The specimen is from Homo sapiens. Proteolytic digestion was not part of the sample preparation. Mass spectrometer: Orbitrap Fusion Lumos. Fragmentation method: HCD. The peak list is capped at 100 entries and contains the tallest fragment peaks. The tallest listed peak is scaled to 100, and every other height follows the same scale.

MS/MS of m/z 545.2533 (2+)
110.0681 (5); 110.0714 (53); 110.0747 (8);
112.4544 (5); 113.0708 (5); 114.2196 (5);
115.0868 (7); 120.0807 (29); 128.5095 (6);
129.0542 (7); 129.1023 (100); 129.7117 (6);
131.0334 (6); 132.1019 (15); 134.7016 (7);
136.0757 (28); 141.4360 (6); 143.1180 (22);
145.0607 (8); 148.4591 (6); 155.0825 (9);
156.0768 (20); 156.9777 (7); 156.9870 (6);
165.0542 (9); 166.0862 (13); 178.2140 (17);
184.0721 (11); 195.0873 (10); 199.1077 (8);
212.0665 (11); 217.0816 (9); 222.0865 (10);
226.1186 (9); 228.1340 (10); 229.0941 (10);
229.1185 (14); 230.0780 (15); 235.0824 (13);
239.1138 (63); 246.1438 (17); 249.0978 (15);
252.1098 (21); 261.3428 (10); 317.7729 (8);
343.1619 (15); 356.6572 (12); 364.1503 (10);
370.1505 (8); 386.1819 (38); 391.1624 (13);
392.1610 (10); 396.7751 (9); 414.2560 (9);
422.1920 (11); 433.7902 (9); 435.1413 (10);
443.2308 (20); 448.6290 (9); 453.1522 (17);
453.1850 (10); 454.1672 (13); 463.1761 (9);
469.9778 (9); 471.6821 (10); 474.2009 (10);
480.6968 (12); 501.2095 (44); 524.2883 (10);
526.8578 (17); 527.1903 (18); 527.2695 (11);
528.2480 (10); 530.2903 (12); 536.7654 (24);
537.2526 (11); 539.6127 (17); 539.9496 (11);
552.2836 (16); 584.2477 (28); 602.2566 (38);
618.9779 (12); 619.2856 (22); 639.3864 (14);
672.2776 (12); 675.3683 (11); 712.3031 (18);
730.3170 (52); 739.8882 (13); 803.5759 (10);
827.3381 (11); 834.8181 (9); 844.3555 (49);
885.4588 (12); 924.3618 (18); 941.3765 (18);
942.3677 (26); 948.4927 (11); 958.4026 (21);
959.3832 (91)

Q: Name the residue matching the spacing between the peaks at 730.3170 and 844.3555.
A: The distance between the peaks is 114.0385, which fits the residue mass of asparagine (N), 114.0429.

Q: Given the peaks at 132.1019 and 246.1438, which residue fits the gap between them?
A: Measured gap 114.0419 versus residue mass 114.0429: a match to asparagine (N).

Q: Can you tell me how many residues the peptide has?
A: Length: 9 residues.

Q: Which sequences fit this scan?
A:
  THFDTQNNI (0.99)

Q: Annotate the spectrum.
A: y1 (132.1019), y2 (246.1438), b2 (239.1138), b3 (386.1819), b4 (501.2095), b5 (602.2566), b6 (730.3170), b7 (844.3555), b8 (958.4026), y2-H2O (228.1340), y2-NH3 (229.1185), y3-NH3 (343.1619), b5-H2O (584.2477), b6-H2O (712.3031), b6-H2O^2 (356.6572), b7-NH3 (827.3381), b8-NH3 (941.3765), internal FDT (364.1503), Imm-H (110.0714), Imm-F (120.0807)

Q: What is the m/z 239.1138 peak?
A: m/z 239.1138 = b2; the first 2 residues (TH), charge 1+.

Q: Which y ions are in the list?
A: y1 and y2.

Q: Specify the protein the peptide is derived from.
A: ATP-dependent DNA/RNA helicase DHX36 (DHX36, Q9H2U1), residues 575 to 583.

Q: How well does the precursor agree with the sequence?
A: The error is +3.1 ppm, given a calculated m/z of 545.2516.